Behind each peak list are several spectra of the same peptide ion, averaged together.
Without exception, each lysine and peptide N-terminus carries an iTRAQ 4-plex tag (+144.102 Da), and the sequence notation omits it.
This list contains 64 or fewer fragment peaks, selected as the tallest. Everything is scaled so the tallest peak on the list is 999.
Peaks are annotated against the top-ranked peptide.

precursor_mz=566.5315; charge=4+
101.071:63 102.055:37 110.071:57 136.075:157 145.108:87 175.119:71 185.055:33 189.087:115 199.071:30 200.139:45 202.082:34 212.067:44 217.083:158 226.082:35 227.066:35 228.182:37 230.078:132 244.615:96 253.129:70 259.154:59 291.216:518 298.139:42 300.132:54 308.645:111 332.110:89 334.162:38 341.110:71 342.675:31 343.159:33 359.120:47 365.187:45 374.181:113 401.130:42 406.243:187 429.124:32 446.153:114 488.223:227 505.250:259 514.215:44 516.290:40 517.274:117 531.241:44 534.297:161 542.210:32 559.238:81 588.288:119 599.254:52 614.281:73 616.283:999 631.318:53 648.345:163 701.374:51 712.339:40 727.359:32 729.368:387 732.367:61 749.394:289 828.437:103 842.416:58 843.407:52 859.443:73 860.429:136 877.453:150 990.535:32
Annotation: 291.22 -> y1, 406.24 -> y2, 534.30 -> y3, 648.35 -> y4, 749.39 -> y5, 877.45 -> y6, 990.54 -> y7, 259.15 -> b1, 374.18 -> b2, 488.22 -> b3, 616.28 -> b4, 729.37 -> b5, 828.44 -> b6, 516.29 -> y3-H2O, 517.27 -> y3-NH3, 631.32 -> y4-NH3, 732.37 -> y5-NH3, 859.44 -> y6-H2O, 860.43 -> y6-NH3, 599.25 -> b4-NH3, 712.34 -> b5-NH3, 588.29 -> a4, 701.37 -> a5, 189.09 -> int(SE-CO), 199.07 -> int(SE-H2O), 202.08 -> int(DN-CO), 217.08 -> int(SE), 230.08 -> int(DN), 332.11 -> int(SED), 341.11 -> int(EDN-H2O), 343.16 -> int(DNI), 359.12 -> int(EDN), 446.15 -> int(SEDN), 101.07 -> Imm-Q, 102.06 -> Imm-E, 145.11 -> intact tag
Rank 1: NDNQLVSEDNIQTNQDK 0.99
Calculated monoisotopic mass: 2262.0968 Da
Matched intensity: 75%
Order not fixed by the main ion series: S7-N10

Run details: This one is from Plasmodium falciparum. Fragmentation was carried out by HCD.